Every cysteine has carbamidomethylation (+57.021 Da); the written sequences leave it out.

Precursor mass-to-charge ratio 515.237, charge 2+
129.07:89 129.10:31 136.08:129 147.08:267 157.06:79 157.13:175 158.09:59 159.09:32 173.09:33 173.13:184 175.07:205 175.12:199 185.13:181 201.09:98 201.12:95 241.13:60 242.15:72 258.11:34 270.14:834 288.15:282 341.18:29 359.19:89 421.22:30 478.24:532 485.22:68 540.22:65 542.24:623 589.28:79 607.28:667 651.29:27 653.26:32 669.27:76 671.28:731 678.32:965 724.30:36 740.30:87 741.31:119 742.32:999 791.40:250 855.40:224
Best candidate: SSLAEGYM[+15.9949]R - 99%
Chemical formula: C42H68N12O16S | Theoretical neutral mass: 1028.4597 Da | Matched intensity: 91% | Cleavages seen: 6 of 8 | Observed mass: 1028.459 Da | Order taken from the database: Y7-M8
Peak identities:
- 175.12: y1 +R
- 485.22: y3 +YM[+15.9949]
- 542.24: y4 +G
- 671.28: y5 +E
- 742.32: y6 +A
- 855.40: y7 +L
- 175.07: b2 +SS
- 288.15: b3 +L
- 359.19: b4 +A
- 158.09: y1-NH3
- 421.22: y3-CH4SO
- 478.24: y4-CH4SO
- 607.28: y5-CH4SO
- 678.32: y6-CH4SO
- 724.30: y6-H2O
- 791.40: y7-CH4SO
- 157.06: b2-H2O
- 270.14: b3-H2O
- 341.18: b4-H2O
- 147.08: a2
- 157.13: int. LA-CO
- 173.09: int. AE-CO
- 173.13: int. SL-CO
- 185.13: int. LA
- 201.09: int. AE
- 201.12: int. SL
- 258.11: int. AEG
- 136.08: Y immonium

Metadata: Taxonomy: Homo sapiens. Ions fragmented via HCD.